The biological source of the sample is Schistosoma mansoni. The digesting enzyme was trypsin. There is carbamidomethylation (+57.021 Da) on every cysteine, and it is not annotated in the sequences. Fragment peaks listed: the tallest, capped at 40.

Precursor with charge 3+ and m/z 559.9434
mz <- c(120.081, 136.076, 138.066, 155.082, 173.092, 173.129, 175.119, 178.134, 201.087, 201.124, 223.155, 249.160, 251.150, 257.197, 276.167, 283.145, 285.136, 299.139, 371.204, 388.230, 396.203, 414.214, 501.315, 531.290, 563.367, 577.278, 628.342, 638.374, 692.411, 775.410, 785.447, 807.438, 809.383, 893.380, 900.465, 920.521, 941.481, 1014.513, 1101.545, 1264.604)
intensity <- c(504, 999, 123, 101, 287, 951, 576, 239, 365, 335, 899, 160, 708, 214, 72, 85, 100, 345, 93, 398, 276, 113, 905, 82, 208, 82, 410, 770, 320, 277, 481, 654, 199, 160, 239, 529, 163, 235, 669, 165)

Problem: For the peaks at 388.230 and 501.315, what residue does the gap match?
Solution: A gap of 113.085 fits leucine or isoleucine (L/I), residue mass 113.084.

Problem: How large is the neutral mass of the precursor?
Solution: By the relation M = (m/z − 1.00728) × 3, M is 1676.808 Da.

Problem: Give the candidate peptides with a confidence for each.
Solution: HLYYSNDFHINVR (prob. 99%)

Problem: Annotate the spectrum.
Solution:
120.08  imm F
136.08  imm Y
175.12  y1
223.16  a2
251.15  b2
285.14  FH internal
371.20  y3-NH3
388.23  y3
396.20  b3-H2O
414.21  b3
501.32  y4
577.28  b4
638.37  y5
785.45  y6
893.38  b7
900.47  y7
1014.51  y8
1101.55  y9
1264.60  y10
Probably co-isolated: AELDEFLKR, 2+, precursor 560.80. Ions: b2 201.09, y4 563.37, y5 692.41, y6 807.44, y7 920.52